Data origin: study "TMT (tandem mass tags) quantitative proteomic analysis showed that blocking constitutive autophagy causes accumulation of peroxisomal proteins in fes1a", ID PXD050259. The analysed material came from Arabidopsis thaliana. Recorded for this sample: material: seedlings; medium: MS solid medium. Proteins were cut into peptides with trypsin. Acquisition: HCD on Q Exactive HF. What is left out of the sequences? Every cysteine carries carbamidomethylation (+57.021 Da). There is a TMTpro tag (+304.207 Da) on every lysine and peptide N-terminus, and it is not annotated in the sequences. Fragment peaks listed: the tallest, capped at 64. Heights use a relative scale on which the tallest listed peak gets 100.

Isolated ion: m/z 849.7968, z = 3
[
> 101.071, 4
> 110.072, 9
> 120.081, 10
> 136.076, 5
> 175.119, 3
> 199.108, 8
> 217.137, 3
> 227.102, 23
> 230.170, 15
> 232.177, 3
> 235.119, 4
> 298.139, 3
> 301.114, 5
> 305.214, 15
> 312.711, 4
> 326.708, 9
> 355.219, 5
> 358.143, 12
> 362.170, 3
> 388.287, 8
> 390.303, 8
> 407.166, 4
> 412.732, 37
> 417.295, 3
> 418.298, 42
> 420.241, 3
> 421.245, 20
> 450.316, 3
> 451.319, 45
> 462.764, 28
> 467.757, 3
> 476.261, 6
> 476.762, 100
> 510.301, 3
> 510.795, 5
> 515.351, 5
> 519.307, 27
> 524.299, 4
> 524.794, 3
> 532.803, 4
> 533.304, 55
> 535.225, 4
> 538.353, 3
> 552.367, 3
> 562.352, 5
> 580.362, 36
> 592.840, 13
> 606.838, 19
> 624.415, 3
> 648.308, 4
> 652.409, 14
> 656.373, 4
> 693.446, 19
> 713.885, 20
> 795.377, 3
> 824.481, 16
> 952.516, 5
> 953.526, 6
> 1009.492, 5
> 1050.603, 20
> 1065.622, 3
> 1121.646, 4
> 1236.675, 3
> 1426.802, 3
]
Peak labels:
* 451.32 = y1 +K
* 580.36 = y2 +E
* 693.45 = y3 +I
* 824.48 = y4 +M
* 953.53 = y5 +E
* 418.30 = b1 +L
* 515.35 = b2 +P
* 652.41 = b3 +H
* 326.71 = b3^2
* 355.22 = b4^2 +G
* 412.73 = b5^2 +D
* 952.52 = b6 +Q
* 476.76 = b6^2
* 533.30 = b7^2 +L
* 606.84 = b8^2 +F
* 656.37 = b9^2 +V
* 713.89 = b10^2 +D
* 562.35 = y2-H2O
* 467.76 = b6-H2O^2
* 524.30 = b7-H2O^2
* 524.79 = b7-NH3^2
* 390.30 = a1
* 624.42 = a3
* 199.11 = int(PE-CO)
* 227.10 = int(PE)
* 235.12 = int(PH)
* 298.14 = int(APE)
* 301.11 = int(GDQ)
* 358.14 = int(PEM)
* 362.17 = int(FVD)
* 407.17 = int(PHGD)
* 535.23 = int(PHGDQ)
* 648.31 = int(PHGDQL)
* 101.07 = imm Q
* 110.07 = imm H
* 120.08 = imm F
* 305.21 = intact tag
Peptide call: LPHGDQLFVDAPEMIEK
Confidence: near certain, 99%
Modified residues: only the fixed ones
Precursor mass error: -0.6 ppm
Explained intensity: 74%
Bonds covered: 15 of 16
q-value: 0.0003
Protein: Coatomer subunit beta-2 (At4g31490, Q9SV20)
Residues: 161-177
Taxon: Arabidopsis thaliana
Precursor neutral mass: 2546.369 Da
Stretches of unproven order: A11-P12